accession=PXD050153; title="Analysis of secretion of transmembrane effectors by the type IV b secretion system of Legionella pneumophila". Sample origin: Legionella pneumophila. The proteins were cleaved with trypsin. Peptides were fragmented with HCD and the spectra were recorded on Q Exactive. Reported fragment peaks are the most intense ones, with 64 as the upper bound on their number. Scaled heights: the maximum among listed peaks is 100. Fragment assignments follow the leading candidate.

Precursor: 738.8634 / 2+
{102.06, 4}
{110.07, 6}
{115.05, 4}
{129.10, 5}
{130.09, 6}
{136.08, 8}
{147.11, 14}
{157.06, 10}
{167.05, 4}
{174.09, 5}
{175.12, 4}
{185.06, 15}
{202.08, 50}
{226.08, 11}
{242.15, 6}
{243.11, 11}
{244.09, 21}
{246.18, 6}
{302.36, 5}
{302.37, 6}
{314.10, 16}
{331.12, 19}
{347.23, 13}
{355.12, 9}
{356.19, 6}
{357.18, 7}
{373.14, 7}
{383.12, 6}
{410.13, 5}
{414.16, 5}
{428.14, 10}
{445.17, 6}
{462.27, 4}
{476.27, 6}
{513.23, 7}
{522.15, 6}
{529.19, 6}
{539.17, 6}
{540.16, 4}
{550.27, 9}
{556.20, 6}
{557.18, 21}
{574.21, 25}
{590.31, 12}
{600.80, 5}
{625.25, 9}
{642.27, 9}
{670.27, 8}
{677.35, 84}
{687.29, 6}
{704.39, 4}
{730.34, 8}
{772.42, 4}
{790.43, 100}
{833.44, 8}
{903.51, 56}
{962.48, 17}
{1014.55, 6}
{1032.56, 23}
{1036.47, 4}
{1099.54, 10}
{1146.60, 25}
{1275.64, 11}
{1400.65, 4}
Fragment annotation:
147.11,y1 +K
246.18,y2 +V
347.23,y3 +T
476.27,y4 +E
590.31,y5 +N
677.35,y6 +S
790.43,y7 +I
903.51,y8 +I
1032.56,y9 +E
1146.60,y10 +N
1275.64,y11 +E
202.08,b2 +SN
331.12,b3 +E
445.17,b4 +N
574.21,b5 +E
687.29,b6 +I
129.10,y1-H2O
130.09,y1-NH3
772.42,y7-H2O
1014.55,y9-H2O
185.06,b2-NH3
314.10,b3-NH3
428.14,b4-NH3
556.20,b5-H2O
557.18,b5-NH3
670.27,b6-NH3
174.09,a2
730.34,precursor-NH3++
226.08,int. NE-H2O
244.09,int. NE
355.12,int. ENE-H2O
357.18,int. NEI
373.14,int. ENE
102.06,imm E
Sequences that fit:
1. SNENEIISNETVK, 99%
Elemental formula: C60H101N17O26; Monoisotopic mass: 1475.7104 Da; Matched intensity: 76%; Organism: Legionella pneumophila; Order taken from the database: S1-N2